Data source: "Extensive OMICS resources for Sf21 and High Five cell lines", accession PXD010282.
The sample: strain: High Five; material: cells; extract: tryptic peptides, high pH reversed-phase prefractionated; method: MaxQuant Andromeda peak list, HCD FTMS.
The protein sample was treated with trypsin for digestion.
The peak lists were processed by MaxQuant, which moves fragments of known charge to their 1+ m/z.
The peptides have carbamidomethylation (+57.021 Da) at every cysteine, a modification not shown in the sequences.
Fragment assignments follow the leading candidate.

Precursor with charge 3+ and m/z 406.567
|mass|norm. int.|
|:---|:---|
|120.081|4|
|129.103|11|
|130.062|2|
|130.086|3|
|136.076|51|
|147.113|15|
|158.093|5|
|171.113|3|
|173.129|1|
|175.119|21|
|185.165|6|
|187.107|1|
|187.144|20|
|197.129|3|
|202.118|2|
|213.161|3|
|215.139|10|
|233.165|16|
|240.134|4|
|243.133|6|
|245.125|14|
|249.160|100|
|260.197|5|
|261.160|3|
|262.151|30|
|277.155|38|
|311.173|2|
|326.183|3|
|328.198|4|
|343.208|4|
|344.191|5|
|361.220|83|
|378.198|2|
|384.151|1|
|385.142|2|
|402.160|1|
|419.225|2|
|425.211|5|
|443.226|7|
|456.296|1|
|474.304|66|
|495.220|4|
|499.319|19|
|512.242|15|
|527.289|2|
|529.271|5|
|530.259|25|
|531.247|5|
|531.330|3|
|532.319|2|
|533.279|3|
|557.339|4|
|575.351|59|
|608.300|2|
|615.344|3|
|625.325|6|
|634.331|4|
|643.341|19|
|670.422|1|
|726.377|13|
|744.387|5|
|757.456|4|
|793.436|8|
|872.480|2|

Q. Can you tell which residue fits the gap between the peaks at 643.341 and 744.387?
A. With a residue mass of 101.048, threonine (T) matches the gap of 101.046.

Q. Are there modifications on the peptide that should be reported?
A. No, there is none to report.

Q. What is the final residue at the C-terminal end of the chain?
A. Arginine [R].

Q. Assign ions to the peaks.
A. 175.119 (y1 +R), 262.151 (y2 +S), 361.220 (y3 +V), 474.304 (y4 +L), 575.351 (y5 +T), 328.198 (b3 +KQA), 443.226 (b4 +D), 530.259 (b5 +S), 643.341 (b6 +L), 744.387 (b7 +T), 158.093 (y1-NH3), 245.125 (y2-NH3), 343.208 (y3-H2O), 344.191 (y3-NH3), 456.296 (y4-H2O), 557.339 (y5-H2O), 670.422 (y6-H2O), 757.456 (y7-H2O), 872.480 (y8-H2O), 240.134 (b2-NH3), 120.081 (b2-H2O++), 311.173 (b3-NH3), 425.211 (b4-H2O), 512.242 (b5-H2O), 625.325 (b6-H2O), 726.377 (b7-H2O), 615.344 (a6), 185.165 (int. LV-CO), 187.107 (int. VS), 187.144 (int. LT-CO), 197.129 (int. LT-H2O), 213.161 (int. LV), 215.139 (int. LT), 402.160 (int. QADS)

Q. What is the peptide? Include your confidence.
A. KQADSLTLVSR - 99%

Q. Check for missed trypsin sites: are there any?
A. 1 missed: after K1.

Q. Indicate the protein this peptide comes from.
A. Ornithine aminotransferase (LOC113501941, A0A7E5WEH0, Trichoplusia ni), residues 72 to 82.